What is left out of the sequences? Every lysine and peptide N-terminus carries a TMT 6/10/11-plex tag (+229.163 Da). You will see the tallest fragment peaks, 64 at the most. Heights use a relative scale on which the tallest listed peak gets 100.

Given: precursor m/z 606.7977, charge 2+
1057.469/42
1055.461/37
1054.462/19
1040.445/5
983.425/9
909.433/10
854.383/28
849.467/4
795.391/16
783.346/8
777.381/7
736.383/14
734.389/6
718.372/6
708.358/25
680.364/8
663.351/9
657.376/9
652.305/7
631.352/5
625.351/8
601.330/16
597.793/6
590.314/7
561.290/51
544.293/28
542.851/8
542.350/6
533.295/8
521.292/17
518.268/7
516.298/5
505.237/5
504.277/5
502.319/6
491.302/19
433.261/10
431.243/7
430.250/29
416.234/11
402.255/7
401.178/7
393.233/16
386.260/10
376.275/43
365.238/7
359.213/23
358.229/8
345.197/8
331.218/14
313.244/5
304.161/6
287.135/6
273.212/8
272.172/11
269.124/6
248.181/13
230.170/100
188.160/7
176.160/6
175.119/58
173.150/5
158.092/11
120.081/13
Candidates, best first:
- EAMFSNER - secure, 99%
Mods: only the fixed ones
Chemical formula: C48[13C]4H82N13[15N]O17S
Calculated monoisotopic mass: 1211.5808 Da
Mass error: +0.1 ppm
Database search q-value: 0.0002
From protein: RE03989p (Dmel\CG6830, Q9VGJ8)
Position in protein: 857-864
Taxon: Drosophila melanogaster
Observed mass: 1211.581 Da
Order taken from the database: none
Ion assignments:
y1	175.119
y2	304.161
y4	505.237
y5	652.305
y6	783.346
y7	854.383
b1	359.213
b2	430.250
b3	561.290
b4	708.358
b5	795.391
b6	909.433
y1-NH3	158.092
y2-NH3	287.135
y3-NH3	401.178
b5-H2O	777.381
a1	331.218
a2	402.255
a3	533.295
a4	680.364
parent-H2O(2+)	597.793
imm. F	120.081
cleaved tag	230.170

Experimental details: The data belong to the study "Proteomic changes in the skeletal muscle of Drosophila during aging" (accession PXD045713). The specimen is from Drosophila melanogaster. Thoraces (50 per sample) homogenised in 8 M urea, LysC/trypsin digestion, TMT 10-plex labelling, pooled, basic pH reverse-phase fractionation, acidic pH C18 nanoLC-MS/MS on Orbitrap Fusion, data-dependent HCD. The sample: run type: fraction series; strain: w1118; material: thorax (skeletal muscle), male; mixed conditions: age 1 week and 8 weeks; fraction: 11. Enzymatic digestion was performed using trypsin. Acquired on Orbitrap Fusion with HCD.